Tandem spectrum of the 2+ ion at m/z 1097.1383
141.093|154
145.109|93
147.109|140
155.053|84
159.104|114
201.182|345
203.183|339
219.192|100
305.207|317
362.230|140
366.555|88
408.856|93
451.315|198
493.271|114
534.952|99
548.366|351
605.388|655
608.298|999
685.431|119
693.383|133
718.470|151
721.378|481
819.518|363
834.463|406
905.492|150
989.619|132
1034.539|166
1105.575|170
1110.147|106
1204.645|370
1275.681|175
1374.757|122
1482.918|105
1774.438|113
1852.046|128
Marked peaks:
| m/z | ion |
|---|---|
| 451.315 | y1 |
| 548.366 | y2 |
| 605.388 | y3 |
| 718.470 | y4 |
| 819.518 | y5 |
| 989.619 | y7 |
| 362.230 | b1 |
| 493.271 | b2 |
| 608.298 | b3 |
| 721.378 | b4 |
| 834.463 | b5 |
| 905.492 | b6 |
| 1034.539 | b7 |
| 1105.575 | b8 |
| 1204.645 | b9 |
| 1275.681 | b10 |
| 1374.757 | b11 |
| 693.383 | a4 |
Likeliest peptide: (itraq8)-GMDLLAEAVAVTLGPK(itraq8) [very high]
Chemical formula: C84[13C]14H169N23[15N]2O28S | Share of listed intensity explained: 68% | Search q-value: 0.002 | Source protein: Chaperonin GroEL (groEL1, B0JUI2) | Protein positions: 18-33 | Precursor neutral mass: 2192.262 Da

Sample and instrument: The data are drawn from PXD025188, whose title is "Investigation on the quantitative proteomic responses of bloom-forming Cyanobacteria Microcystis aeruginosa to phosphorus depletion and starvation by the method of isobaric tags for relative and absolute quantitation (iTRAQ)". Source organism: Microcystis aeruginosa. Conditions of this sample: strain: FACHB-905; material: cells; medium: BG-11 with varied phosphorus; time: 7 days; mixed conditions: phosphorus 5.4 mg/L (2 replicates), 0.054 mg/L (3 replicates), 0 mg/L (3 replicates); fraction: SCX fraction 9. Proteins were cut into peptides with trypsin. Acquisition details: instrument Q Exactive HF, fragmentation HCD.